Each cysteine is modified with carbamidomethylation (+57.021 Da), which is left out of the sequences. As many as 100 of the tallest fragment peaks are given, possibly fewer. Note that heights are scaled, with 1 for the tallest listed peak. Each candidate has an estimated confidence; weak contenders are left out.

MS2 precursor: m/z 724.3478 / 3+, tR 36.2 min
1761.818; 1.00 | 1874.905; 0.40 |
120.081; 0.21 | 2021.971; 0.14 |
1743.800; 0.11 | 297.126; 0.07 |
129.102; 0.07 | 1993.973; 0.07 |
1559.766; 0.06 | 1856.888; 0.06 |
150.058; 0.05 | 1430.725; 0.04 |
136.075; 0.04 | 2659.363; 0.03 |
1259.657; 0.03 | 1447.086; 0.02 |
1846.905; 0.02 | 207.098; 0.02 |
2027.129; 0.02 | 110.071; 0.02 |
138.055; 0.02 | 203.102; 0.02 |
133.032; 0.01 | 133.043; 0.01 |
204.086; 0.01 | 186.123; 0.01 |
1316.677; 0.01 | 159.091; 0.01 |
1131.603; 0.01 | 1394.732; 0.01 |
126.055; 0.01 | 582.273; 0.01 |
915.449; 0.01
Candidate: ERPVQHREVQGNESDLFM 90%
PTMs: none
Molecular formula: C91H143N29O31S
Precursor mass error: -0.5 ppm
Explained intensity: 87%
Backbone bonds with an ion: 8 of 17
Observed mass: 2170.022 Da
Order not shown by the fragments: E1-V9, S14-D15
Peak assignments: [(1761.818, "b15"), (1874.905, "b16"), (120.081, "imm(F)"), (2021.971, "b17"), (1743.800, "b15-H2O"), (297.126, "y2"), (1993.973, "a17"), (1559.766, "b13"), (1856.888, "b16-H2O"), (150.058, "y1"), (1430.725, "b12"), (1259.657, "b10"), (1846.905, "a16"), (110.071, "imm(H)"), (1316.677, "b11"), (1131.603, "b9")]

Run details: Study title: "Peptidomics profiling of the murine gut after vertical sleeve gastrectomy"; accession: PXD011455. The specimen is from Mus musculus. The study asks whether raised plasma GLP-1 and PYY after bariatric surgery come from changes in gut hormone production. Peptides were profiled in stomach, intestinal regions and pancreas of mice after vertical sleeve gastrectomy or sham surgery. Conditions of this sample: extract: 80% acetonitrile supernatant, HLB solid phase extraction, reduced and alkylated peptides. The peptides under study were measured in the absence of a protease digestion step. The peptides were measured on Q Exactive.